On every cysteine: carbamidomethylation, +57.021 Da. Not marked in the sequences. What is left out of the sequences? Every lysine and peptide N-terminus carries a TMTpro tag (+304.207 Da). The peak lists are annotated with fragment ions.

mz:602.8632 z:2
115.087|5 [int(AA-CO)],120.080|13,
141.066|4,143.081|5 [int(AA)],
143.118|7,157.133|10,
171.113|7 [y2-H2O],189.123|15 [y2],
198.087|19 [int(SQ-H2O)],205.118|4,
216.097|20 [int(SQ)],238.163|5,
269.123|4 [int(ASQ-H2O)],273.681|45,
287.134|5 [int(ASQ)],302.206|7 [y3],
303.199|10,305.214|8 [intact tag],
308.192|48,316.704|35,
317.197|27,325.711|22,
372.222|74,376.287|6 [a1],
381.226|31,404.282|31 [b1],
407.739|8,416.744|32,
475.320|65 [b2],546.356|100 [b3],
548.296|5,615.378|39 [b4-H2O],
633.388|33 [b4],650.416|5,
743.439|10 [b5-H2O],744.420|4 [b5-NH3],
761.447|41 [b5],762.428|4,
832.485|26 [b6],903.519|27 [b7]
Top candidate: VAASQAALGL (almost certain)
Modified residues: only the fixed ones
Molecular formula: C47[13C]7H94N12[15N]2O16
Calculated mass: 1203.7148 Da
Precursor error: -2.4 ppm
Matched intensity: 55%
Bonds covered: 8 of 9
Protein match: Albumin (ALB, P02768)
Specificity: one end was not made by the enzyme
Stretches of unproven order: G9-L10

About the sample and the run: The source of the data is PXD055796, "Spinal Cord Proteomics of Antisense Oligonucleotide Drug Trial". Species of origin: Homo sapiens. Sample details: run type: fraction series; material: spinal cord tissue; extract: high-pH reversed-phase peptide fraction; fraction: 87. Peptides were produced with trypsin as the protease. Data were collected with HCD fragmentation on Orbitrap Astral.